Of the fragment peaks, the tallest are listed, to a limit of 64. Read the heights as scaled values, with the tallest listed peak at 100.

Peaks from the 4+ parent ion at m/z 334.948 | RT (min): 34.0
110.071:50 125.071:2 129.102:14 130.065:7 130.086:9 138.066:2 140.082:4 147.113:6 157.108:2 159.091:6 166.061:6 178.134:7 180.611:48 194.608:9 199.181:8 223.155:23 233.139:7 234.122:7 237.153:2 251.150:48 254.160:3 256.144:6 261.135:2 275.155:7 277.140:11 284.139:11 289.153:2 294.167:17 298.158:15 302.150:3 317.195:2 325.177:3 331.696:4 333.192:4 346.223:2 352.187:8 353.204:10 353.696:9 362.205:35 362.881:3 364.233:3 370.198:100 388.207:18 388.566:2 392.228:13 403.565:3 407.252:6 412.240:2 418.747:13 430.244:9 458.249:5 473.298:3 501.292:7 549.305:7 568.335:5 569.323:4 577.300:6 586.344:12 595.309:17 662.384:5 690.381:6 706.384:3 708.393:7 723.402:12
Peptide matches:
#1 HLHILHRPWK (very high)
Mods: none; Elemental formula: C64H97N21O11; Matched intensity: 67%; Bond coverage: 8 of 9; Protein match: Zinc finger protein 219 (ZNF219, Q9P2Y4); Residues: 181-190; Species: Homo sapiens; Observed mass: 1335.763 Da; Order taken from the database: H1-L2
Identified fragments:
110.071 50 immonium H
125.071 2 unknown
129.102 14 y1-H2O
130.065 7 unknown
130.086 9 y1-NH3
138.066 2 unknown
140.082 4 unknown
147.113 6 y1
157.108 2 unknown
159.091 6 immonium W
166.061 6 unknown
178.134 7 unknown
180.611 48 unknown
194.608 9 b3 2+
199.181 8 unknown
223.155 23 a2
233.139 7 b2-H2O
234.122 7 unknown
237.153 2 unknown
251.150 48 b2
254.160 3 int. RP
256.144 6 int. PW-CO
261.135 2 unknown
275.155 7 unknown
277.140 11 unknown
284.139 11 int. PW
289.153 2 unknown
294.167 17 int. HR
298.158 15 unknown
302.150 3 unknown
317.195 2 y7 3+
325.177 3 unknown
331.696 4 unknown
333.192 4 y2
346.223 2 unknown
352.187 8 unknown
353.204 10 unknown
353.696 9 y5-NH3 2+
362.205 35 y5 2+
362.881 3 y8 3+
364.233 3 int. LHI
370.198 100 b3-H2O
388.207 18 b3
388.566 2 unknown
392.228 13 unknown
403.565 3 unknown
407.252 6 int. LHR
412.240 2 unknown
418.747 13 y6 2+
430.244 9 y3
458.249 5 unknown
473.298 3 a4
501.292 7 b4
549.305 7 unknown
568.335 5 y4-H2O
569.323 4 y4-NH3
577.300 6 int. HRPW
586.344 12 y4
595.309 17 unknown
662.384 5 unknown
690.381 6 unknown
706.384 3 y5-NH3
708.393 7 unknown
723.402 12 y5

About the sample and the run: Derived from Homo sapiens. Cleavage enzyme: trypsin. Fragmentation type: HCD.